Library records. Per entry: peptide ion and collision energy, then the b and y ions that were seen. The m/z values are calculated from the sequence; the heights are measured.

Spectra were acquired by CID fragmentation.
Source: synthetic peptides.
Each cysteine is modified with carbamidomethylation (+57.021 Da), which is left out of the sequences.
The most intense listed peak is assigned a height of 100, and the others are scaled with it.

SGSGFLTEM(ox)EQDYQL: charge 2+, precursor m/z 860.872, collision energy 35
260.160: 5 <y(2)>
289.114: 1 <b(4)>
423.224: 4 <y(3)>
436.183: 5 <b(5)>
538.251: 3 <y(4)>
549.267: 13 <b(6)>
650.314: 10 <b(7)>
666.309: 13 <y(5)>
779.357: 16 <b(8)>
795.352: 100 <y(6)>
926.392: 6 <b(9)>
942.387: 10 <y(7)>
1055.435: 6 <b(10)>
1071.430: 5 <y(8)>
1172.478: 14 <y(9)>
1183.494: 10 <b(11)>
1285.562: 2 <y(10)>
1298.521: 19 <b(12)>
1432.630: 1 <y(11)>
1461.584: 17 <b(13)>
1576.684: 1 <y(13)>
1589.642: 1 <b(14)>

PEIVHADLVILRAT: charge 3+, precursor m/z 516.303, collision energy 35
174.106: 1 <y(3)(2+)>
191.103: 1 <y(2)>
227.103: 8 <b(2)>
230.648: 1 <y(4)(2+)>
287.190: 7 <y(5)(2+)>
288.661: 15 <b(5)(2+)>
324.179: 8 <b(6)(2+)>
336.724: 2 <y(6)(2+)>
340.187: 3 <b(3)>
347.204: 11 <y(3)>
381.693: 75 <b(7)(2+)>
393.266: 1 <y(7)(2+)>
450.779: 1 <y(8)(2+)>
460.288: 48 <y(4)>
486.298: 1 <y(9)(2+)>
554.827: 5 <y(10)(2+)>
573.372: 100 <y(5)>
576.314: 8 <b(5)>
600.853: 1 <b(11)(2+)>
604.362: 5 <y(11)(2+)>
647.351: 2 <b(6)>
660.904: 14 <y(12)(2+)>
672.440: 39 <y(6)>
678.904: 5 <b(12)(2+)>
714.422: 14 <b(13)(2+)>
725.425: 15 <y(13)(2+)>
762.378: 11 <b(7)>
785.524: 13 <y(7)>
875.462: 21 <b(8)>
900.551: 9 <y(8)>
971.588: 4 <y(9)>
974.531: 15 <b(9)>
1087.615: 1 <b(10)>
1108.647: 1 <y(10)>
1200.699: 1 <b(11)>
1207.716: 1 <y(11)>

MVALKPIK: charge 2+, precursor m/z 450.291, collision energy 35
147.113: 3 <y(1)>
231.116: 24 <b(2)>
243.176: 1 <y(4)(2+)>
260.197: 1 <y(2)>
299.718: 1 <y(5)(2+)>
302.153: 10 <b(3)>
335.237: 26 <y(6)(2+)>
357.250: 7 <y(3)>
377.238: 1 <b(7)(2+)>
384.771: 15 <y(7)(2+)>
415.237: 3 <b(4)>
485.345: 9 <y(4)>
543.332: 1 <b(5)>
598.429: 13 <y(5)>
640.385: 1 <b(6)>
669.466: 100 <y(6)>
753.469: 10 <b(7)>
768.534: 12 <y(7)>

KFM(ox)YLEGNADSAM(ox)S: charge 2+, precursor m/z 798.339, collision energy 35
253.085: 7 <y(2)>
276.171: 1 <b(2)>
324.122: 3 <y(3)>
411.154: 6 <y(4)>
423.206: 4 <b(3)>
443.212: 1 <b(7)(2+)>
500.234: 2 <b(8)(2+)>
526.181: 6 <y(5)>
586.269: 11 <b(4)>
593.266: 1 <b(10)(2+)>
597.218: 9 <y(6)>
636.782: 2 <b(11)(2+)>
672.300: 9 <b(12)(2+)>
699.353: 40 <b(5)>
711.261: 7 <y(7)>
745.818: 100 <b(13)(2+)>
768.283: 32 <y(8)>
828.396: 37 <b(6)>
885.417: 4 <b(7)>
897.325: 30 <y(9)>
999.460: 13 <b(8)>
1010.410: 7 <y(10)>
1070.498: 16 <b(9)>
1173.473: 6 <y(11)>
1185.525: 15 <b(10)>
1272.557: 11 <b(11)>
1320.508: 1 <y(12)>
1343.594: 29 <b(12)>
1467.577: 1 <y(13)>

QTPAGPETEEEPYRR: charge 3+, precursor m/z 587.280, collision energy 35
166.114: 1 <y(2)(2+)>
175.119: 1 <y(1)>
230.114: 3 <b(2)>
296.172: 1 <y(4)(2+)>
327.166: 1 <b(3)>
360.693: 2 <y(5)(2+)>
398.203: 1 <b(4)>
425.214: 2 <y(6)(2+)>
455.225: 1 <b(5)>
489.736: 1 <y(7)(2+)>
540.259: 2 <y(8)(2+)>
552.278: 1 <b(6)>
591.336: 1 <y(4)>
604.781: 1 <y(9)(2+)>
653.307: 14 <y(10)(2+)>
681.818: 23 <y(11)(2+)>
717.336: 4 <y(12)(2+)>
720.379: 1 <y(5)>
765.863: 100 <y(13)(2+)>
782.368: 1 <b(8)>
793.360: 1 <b(14)(2+)>
816.387: 1 <y(14)(2+)>
849.421: 1 <y(6)>
911.411: 1 <b(9)>
978.464: 1 <y(7)>
1079.512: 1 <y(8)>
1169.496: 1 <b(11)>

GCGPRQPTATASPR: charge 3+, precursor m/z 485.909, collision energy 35
175.119: 2 <y(1)>
180.106: 1 <y(3)(2+)>
215.624: 1 <y(4)(2+)>
218.059: 17 <b(2)>
266.148: 7 <y(5)(2+)>
272.172: 12 <y(2)>
275.081: 6 <b(3)>
301.666: 3 <y(6)(2+)>
328.650: 8 <b(6)(2+)>
352.190: 1 <y(7)(2+)>
359.204: 30 <y(3)>
372.134: 2 <b(4)>
377.177: 8 <b(7)(2+)>
400.717: 28 <y(8)(2+)>
427.701: 45 <b(8)(2+)>
430.241: 38 <y(4)>
463.219: 42 <b(9)(2+)>
464.746: 13 <y(9)(2+)>
513.743: 18 <b(10)(2+)>
528.235: 5 <b(5)>
531.289: 60 <y(5)>
542.797: 3 <y(10)(2+)>
549.261: 23 <b(11)(2+)>
591.323: 19 <y(11)(2+)>
592.777: 4 <b(12)(2+)>
602.326: 53 <y(6)>
619.834: 100 <y(12)(2+)>
641.304: 3 <b(13)(2+)>
656.293: 27 <b(6)>
703.373: 3 <y(7)>
753.346: 1 <b(7)>
800.426: 4 <y(8)>
854.394: 2 <b(8)>
925.431: 4 <b(9)>
928.485: 1 <y(9)>
1026.479: 1 <b(10)>
1084.586: 1 <y(10)>

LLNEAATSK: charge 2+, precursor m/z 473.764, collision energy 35
147.113: 1 <y(1)>
227.175: 25 <b(2)>
234.145: 3 <y(2)>
239.137: 1 <y(5)(2+)>
303.658: 1 <y(6)(2+)>
335.193: 7 <y(3)>
341.218: 4 <b(3)>
360.680: 5 <y(7)(2+)>
406.230: 6 <y(4)>
417.222: 3 <y(8)(2+)>
477.267: 1 <y(5)>
541.298: 2 <b(5)>
606.309: 10 <y(6)>
612.335: 2 <b(6)>
713.383: 1 <b(7)>
720.352: 100 <y(7)>
800.415: 1 <b(8)>
833.436: 5 <y(8)>

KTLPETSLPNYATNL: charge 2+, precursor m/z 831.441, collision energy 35
246.145: 2 <y(2)>
343.234: 9 <b(3)>
347.193: 6 <y(3)>
379.208: 1 <b(7)(2+)>
418.230: 5 <y(4)>
440.287: 1 <b(4)>
484.277: 1 <b(9)(2+)>
541.298: 1 <b(10)(2+)>
569.329: 8 <b(5)>
581.293: 3 <y(5)>
622.830: 2 <b(11)(2+)>
658.348: 5 <b(12)(2+)>
670.377: 7 <b(6)>
695.336: 2 <y(6)>
708.872: 9 <b(13)(2+)>
757.409: 38 <b(7)>
765.894: 38 <b(14)(2+)>
792.389: 93 <y(7)>
870.493: 100 <b(8)>
905.473: 13 <y(8)>
967.546: 3 <b(9)>
992.505: 6 <y(9)>
1081.589: 8 <b(10)>
1093.552: 6 <y(10)>
1222.595: 1 <y(11)>
1244.652: 22 <b(11)>
1315.689: 27 <b(12)>
1319.648: 24 <y(12)>
1416.737: 15 <b(13)>
1432.732: 2 <y(13)>

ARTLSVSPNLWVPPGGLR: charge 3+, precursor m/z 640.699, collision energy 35
228.146: 1 <b(2)>
250.153: 1 <y(5)(2+)>
265.158: 1 <b(5)(2+)>
288.203: 3 <y(2)>
298.679: 17 <y(6)(2+)>
329.193: 1 <b(3)>
345.224: 1 <y(3)>
348.214: 5 <y(7)(2+)>
358.208: 2 <b(7)(2+)>
402.246: 2 <y(4)>
406.735: 2 <b(8)(2+)>
441.253: 4 <y(8)(2+)>
442.277: 3 <b(4)>
497.795: 4 <y(9)(2+)>
499.299: 7 <y(5)>
520.298: 12 <b(10)(2+)>
529.309: 3 <b(5)>
554.817: 12 <y(10)(2+)>
596.352: 100 <y(6)>
603.343: 16 <y(11)(2+)>
613.338: 43 <b(11)(2+)>
628.378: 27 <b(6)>
646.859: 1 <y(12)(2+)>
662.872: 47 <b(12)(2+)>
695.420: 24 <y(7)>
696.393: 13 <y(13)(2+)>
711.399: 4 <b(13)(2+)>
715.410: 10 <b(7)>
739.909: 5 <y(14)(2+)>
759.925: 4 <b(14)(2+)>
788.436: 3 <b(15)(2+)>
796.451: 6 <y(15)(2+)>
812.462: 3 <b(8)>
816.946: 7 <b(16)(2+)>
846.975: 11 <y(16)(2+)>
873.489: 5 <b(17)(2+)>
881.499: 13 <y(8)>
926.505: 2 <b(9)>
994.583: 1 <y(9)>
1039.589: 5 <b(10)>
1108.626: 1 <y(10)>
1205.679: 1 <y(11)>
1225.669: 2 <b(11)>
1324.737: 5 <b(12)>
1591.896: 1 <y(15)>

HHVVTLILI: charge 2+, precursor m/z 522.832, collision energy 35
245.186: 13 <y(2)>
275.125: 1 <b(2)>
344.200: 1 <b(6)(2+)>
358.270: 2 <y(3)>
374.194: 2 <b(3)>
400.742: 34 <b(7)(2+)>
457.285: 100 <b(8)(2+)>
471.354: 1 <y(4)>
473.262: 3 <b(4)>
572.402: 1 <y(5)>
671.470: 1 <y(6)>
687.394: 4 <b(6)>
770.539: 1 <y(7)>
800.478: 34 <b(7)>
913.562: 6 <b(8)>

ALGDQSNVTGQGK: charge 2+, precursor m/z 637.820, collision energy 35
185.128: 6 <b(2)>
204.134: 13 <y(2)>
242.150: 2 <b(3)>
332.193: 8 <y(3)>
352.190: 1 <y(7)(2+)>
357.177: 24 <b(4)>
389.214: 48 <y(4)>
395.706: 1 <y(8)(2+)>
459.736: 8 <y(9)(2+)>
485.235: 22 <b(5)>
490.262: 100 <y(5)>
517.249: 7 <y(10)(2+)>
545.760: 77 <y(11)(2+)>
572.267: 14 <b(6)>
589.330: 25 <y(6)>
602.302: 25 <y(12)(2+)>
686.310: 9 <b(7)>
703.373: 39 <y(7)>
785.379: 39 <b(8)>
790.405: 70 <y(8)>
886.427: 20 <b(9)>
918.464: 36 <y(9)>
943.448: 6 <b(10)>
1033.491: 11 <y(10)>
1071.506: 30 <b(11)>
1090.512: 76 <y(11)>
1128.528: 7 <b(12)>
1203.596: 1 <y(12)>

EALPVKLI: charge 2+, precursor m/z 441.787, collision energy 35
132.102: 3 <y(1)>
201.087: 9 <b(2)>
245.186: 8 <y(2)>
285.205: 100 <y(5)(2+)>
314.171: 20 <b(3)>
341.747: 10 <y(6)(2+)>
373.281: 17 <y(3)>
376.239: 3 <b(7)(2+)>
377.265: 1 <y(7)(2+)>
411.224: 1 <b(4)>
472.349: 5 <y(4)>
510.292: 1 <b(5)>
569.402: 83 <y(5)>
638.387: 1 <b(6)>
682.486: 5 <y(6)>
751.471: 2 <b(7)>
753.523: 1 <y(7)>

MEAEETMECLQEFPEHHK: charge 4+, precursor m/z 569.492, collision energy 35
184.096: 1 <y(4)(3+)>
211.119: 1 <y(3)(2+)>
261.090: 3 <b(2)>
265.470: 1 <y(6)(3+)>
284.172: 2 <y(2)>
324.167: 2 <y(5)(2+)>
332.127: 3 <b(3)>
388.865: 2 <y(9)(3+)>
397.701: 8 <y(6)(2+)>
421.231: 2 <y(3)>
442.208: 6 <y(10)(3+)>
461.170: 4 <b(4)>
462.222: 5 <y(7)(2+)>
485.222: 19 <y(11)(3+)>
526.251: 14 <y(8)(2+)>
528.903: 27 <y(12)(3+)>
562.585: 8 <y(13)(3+)>
582.793: 15 <y(9)(2+)>
590.213: 10 <b(5)>
605.599: 2 <y(14)(3+)>
647.326: 5 <y(5)>
648.614: 4 <y(15)(3+)>
662.809: 52 <y(10)(2+)>
672.293: 9 <y(16)(3+)>
691.260: 25 <b(6)>
710.285: 5 <b(17)(3+)>
715.307: 5 <y(17)(3+)>
727.330: 100 <y(11)(2+)>
792.850: 27 <y(12)(2+)>
794.394: 6 <y(6)>
822.301: 8 <b(7)>
843.374: 3 <y(13)(2+)>
907.895: 2 <y(14)(2+)>
923.437: 1 <y(7)>
951.343: 2 <b(8)>
972.417: 1 <y(15)(2+)>
996.395: 1 <b(16)(2+)>
1007.935: 1 <y(16)(2+)>
1051.496: 1 <y(8)>
1111.374: 1 <b(9)>